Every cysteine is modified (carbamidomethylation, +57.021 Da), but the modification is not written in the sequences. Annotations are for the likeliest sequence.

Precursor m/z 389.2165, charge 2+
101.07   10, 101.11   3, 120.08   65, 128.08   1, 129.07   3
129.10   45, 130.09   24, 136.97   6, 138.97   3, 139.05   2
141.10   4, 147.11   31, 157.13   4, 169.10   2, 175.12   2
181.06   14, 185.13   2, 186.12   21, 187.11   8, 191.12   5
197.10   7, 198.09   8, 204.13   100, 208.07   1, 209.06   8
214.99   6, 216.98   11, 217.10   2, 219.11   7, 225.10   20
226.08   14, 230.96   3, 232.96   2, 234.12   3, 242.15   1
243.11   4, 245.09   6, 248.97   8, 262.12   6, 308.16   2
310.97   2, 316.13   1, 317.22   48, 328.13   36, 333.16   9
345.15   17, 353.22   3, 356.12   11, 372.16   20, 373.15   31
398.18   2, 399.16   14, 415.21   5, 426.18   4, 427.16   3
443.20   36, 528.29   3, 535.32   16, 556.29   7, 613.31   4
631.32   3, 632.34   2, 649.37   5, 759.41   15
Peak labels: 147.11 y1 | 204.13 y2 | 317.22 y3 | 535.32 y5 | 649.37 y6 | 243.11 b2 | 631.32 b6 | 129.10 y1-H2O | 130.09 y1-NH3 | 186.12 y2-H2O | 187.11 y2-NH3 | 632.34 y6-NH3 | 225.10 b2-H2O | 226.08 b2-NH3 | 372.16 b3-H2O | 373.15 b3-NH3 | 443.20 b4-H2O | 556.29 b5-H2O | 613.31 b6-H2O | 101.07 a1 | 157.13 internal-AL-CO | 185.13 internal-AL | 191.12 internal-FA-CO | 219.11 internal-FA | 234.12 internal-NF-CO | 242.15 internal-ALG | 262.12 internal-NF | 333.16 internal-NFA | 101.11 K immonium | 120.08 F immonium
Peptide call: QNFALGK (confidence 0.98)
PTMs: none
Chemical formula: C35H56N10O10
Monoisotopic mass: 776.4181 Da
Matched intensity: 72%
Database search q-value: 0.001
Residues the ladder does not order: F3-A4

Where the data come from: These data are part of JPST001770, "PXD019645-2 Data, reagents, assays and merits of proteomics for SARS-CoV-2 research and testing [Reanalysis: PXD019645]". Proteins were proteolysed with trypsin. For these measurements the instrument was Orbitrap Fusion Lumos.